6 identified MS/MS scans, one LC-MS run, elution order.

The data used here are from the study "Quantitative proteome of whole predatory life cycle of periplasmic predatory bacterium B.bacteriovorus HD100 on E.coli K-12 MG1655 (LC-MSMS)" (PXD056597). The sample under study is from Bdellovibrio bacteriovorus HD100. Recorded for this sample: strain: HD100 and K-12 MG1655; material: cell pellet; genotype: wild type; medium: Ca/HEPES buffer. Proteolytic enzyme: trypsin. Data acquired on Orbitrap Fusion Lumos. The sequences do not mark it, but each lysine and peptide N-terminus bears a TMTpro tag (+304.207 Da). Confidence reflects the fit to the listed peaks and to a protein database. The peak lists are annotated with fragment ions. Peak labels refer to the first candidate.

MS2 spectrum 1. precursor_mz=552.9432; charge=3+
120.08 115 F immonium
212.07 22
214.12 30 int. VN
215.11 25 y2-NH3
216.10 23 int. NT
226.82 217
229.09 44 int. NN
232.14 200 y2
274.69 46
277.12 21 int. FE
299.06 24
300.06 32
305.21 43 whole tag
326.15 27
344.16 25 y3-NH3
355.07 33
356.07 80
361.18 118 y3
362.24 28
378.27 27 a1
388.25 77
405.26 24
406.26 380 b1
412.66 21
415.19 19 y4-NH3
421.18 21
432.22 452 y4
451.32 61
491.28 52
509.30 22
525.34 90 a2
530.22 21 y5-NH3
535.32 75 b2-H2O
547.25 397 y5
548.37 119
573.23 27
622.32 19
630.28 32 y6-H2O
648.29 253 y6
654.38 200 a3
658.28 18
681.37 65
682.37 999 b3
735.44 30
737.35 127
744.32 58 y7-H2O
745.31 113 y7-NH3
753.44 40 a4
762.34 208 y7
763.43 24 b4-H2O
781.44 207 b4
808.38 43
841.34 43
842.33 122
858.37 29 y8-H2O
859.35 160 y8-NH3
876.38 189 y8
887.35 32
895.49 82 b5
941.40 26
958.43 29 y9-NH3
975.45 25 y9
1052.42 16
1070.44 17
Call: TFEVNNTDAEGR 99%
Bonds covered: 9 of 11 | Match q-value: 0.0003 | Organism: Bdellovibrio bacteriovorus

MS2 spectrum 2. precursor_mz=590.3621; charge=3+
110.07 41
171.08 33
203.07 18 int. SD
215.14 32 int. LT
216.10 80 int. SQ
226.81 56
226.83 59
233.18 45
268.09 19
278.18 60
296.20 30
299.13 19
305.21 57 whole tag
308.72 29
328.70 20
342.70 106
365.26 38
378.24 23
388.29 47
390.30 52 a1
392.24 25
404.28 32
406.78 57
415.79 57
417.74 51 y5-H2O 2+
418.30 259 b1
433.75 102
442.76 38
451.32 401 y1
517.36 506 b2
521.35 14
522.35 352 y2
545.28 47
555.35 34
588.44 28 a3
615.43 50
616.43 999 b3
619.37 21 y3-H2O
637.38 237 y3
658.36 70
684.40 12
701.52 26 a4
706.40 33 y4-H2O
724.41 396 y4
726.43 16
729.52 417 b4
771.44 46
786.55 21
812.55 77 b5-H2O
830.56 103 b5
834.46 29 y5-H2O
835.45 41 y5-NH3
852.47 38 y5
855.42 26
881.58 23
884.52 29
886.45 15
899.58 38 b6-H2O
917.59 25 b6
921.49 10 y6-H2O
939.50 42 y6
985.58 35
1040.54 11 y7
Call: LVVLTSQSDAK 99%
Bonds covered: 10 of 10 | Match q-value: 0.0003 | Organism: Bdellovibrio bacteriovorus
Likely co-fragmented peptide: IHEVTLILANGQR (3+, m/z 590.02): 545.28: y5; 555.35: b2; 658.36: y6; 684.40: b3; 771.44: y7; 884.52: y8; 985.58: y9

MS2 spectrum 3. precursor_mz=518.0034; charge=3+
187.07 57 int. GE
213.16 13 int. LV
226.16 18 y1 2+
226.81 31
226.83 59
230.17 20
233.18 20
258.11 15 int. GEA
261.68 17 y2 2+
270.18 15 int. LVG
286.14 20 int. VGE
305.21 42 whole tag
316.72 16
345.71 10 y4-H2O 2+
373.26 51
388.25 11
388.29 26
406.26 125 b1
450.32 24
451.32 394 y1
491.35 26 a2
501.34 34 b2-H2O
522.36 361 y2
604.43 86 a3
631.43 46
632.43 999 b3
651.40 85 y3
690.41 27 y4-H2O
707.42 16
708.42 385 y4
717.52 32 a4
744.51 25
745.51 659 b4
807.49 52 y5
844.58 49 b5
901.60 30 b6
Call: TLILVGEAK 99%
Bonds covered: 7 of 8 | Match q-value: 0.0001 | Organism: Bdellovibrio bacteriovorus

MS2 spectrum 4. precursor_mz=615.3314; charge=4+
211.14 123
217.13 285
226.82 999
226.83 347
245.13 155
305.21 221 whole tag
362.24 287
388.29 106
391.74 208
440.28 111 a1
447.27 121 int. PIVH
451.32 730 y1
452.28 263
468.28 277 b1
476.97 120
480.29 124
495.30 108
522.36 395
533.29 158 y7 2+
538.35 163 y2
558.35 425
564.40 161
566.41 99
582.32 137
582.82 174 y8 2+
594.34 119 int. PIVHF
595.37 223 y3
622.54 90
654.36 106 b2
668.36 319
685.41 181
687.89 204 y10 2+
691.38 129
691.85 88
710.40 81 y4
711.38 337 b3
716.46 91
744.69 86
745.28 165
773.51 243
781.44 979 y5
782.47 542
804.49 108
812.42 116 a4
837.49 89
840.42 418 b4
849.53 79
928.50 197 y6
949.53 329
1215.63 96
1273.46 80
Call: YWGEPFPIVHFADGSK 99%
Bonds covered: 13 of 15 | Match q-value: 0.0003 | Organism: Bdellovibrio bacteriovorus

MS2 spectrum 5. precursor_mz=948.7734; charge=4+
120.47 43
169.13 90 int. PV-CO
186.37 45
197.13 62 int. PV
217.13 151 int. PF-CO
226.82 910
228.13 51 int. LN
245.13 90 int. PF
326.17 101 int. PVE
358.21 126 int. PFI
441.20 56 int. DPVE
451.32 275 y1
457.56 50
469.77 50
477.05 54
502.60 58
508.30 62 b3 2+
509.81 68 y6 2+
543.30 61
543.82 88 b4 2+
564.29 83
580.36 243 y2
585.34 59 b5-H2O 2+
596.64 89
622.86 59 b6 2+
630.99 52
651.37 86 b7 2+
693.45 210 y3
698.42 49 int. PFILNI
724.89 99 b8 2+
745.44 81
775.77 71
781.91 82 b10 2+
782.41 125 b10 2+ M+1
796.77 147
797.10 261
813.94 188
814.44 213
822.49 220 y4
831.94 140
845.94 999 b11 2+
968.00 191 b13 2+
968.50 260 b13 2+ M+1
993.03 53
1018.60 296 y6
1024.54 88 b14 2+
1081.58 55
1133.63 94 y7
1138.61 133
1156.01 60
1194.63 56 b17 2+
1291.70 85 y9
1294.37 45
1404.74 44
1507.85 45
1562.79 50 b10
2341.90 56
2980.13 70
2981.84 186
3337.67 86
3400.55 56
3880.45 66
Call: KYDATGGM(ox)GGQPFILNIISADPVELEK 99%
Bonds covered: 17 of 26 | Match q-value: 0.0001 | Organism: Bdellovibrio bacteriovorus

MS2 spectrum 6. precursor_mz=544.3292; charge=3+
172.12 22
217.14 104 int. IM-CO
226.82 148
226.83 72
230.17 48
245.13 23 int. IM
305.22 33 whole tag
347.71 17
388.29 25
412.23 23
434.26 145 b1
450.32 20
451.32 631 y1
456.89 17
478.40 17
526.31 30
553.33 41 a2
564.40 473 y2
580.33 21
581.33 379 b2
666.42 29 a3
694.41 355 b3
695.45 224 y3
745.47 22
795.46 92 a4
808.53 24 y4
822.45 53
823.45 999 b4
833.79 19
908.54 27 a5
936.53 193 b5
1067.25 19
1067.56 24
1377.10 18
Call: EFLEIMLK 99%
Bonds covered: 7 of 7 | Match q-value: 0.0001 | Organism: Bdellovibrio bacteriovorus